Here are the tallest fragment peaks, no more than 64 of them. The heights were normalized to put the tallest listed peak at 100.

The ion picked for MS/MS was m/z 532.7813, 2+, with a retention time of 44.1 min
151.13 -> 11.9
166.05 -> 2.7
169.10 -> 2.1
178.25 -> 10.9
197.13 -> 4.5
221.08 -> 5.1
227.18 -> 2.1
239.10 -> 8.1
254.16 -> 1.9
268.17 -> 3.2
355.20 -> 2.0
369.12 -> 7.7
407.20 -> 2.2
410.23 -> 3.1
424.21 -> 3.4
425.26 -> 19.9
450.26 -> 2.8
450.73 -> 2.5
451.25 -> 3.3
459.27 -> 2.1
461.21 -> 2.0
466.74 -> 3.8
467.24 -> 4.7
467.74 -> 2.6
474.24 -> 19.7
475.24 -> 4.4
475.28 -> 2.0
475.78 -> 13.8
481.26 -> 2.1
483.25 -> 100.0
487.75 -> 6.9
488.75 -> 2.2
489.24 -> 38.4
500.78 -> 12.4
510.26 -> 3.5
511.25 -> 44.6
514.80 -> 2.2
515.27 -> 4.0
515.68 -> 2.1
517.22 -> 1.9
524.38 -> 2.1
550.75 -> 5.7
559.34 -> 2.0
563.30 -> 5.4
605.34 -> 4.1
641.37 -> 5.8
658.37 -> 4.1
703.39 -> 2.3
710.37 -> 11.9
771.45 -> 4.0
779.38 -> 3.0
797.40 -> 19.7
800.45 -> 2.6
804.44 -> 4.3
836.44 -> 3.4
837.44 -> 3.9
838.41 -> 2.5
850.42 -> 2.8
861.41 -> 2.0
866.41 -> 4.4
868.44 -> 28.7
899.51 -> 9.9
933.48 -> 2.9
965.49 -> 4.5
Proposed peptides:
1. VPASFRLQM(+15.99) (0.99)
Mods: oxidation on M9
Calculated mass: 1063.5485 Da
Intensity explained: 49%
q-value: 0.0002
Taxon: Homo sapiens
Neutral mass: 1063.548 Da
Residues the ladder does not order: none
Interpreted peaks: 166.05 y1, 169.10 internal PA, 197.13 b2, 268.17 b3, 355.20 b4, 407.20 y3, 450.26 b8(2+), 451.25 y8-CH4SO(2+), 474.24 y8-H2O(2+), 483.25 y8(2+), 500.78 parent-CH4SO(2+), 563.30 y4, 658.37 b6, 710.37 y5, 771.45 b7, 779.38 y6-H2O, 797.40 y6, 804.44 y7-CH4SO, 850.42 y7-H2O, 868.44 y7, 899.51 b8, 965.49 y8

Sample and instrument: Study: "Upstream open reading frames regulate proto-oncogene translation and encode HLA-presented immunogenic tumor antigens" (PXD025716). The sample was obtained from Homo sapiens. Sample details: material: CD34-enriched hematopoietic progenitor cells from mobilized blood; clinical group: benign (no hematological malignancy); extract: HLA class I peptides (W6/32 immunoaffinity); method: nano-LC-MS/MS, Orbitrap Fusion Lumos, CID, positive. Digestion: none; peptides measured without protease treatment. MS2 fragmentation method: CID.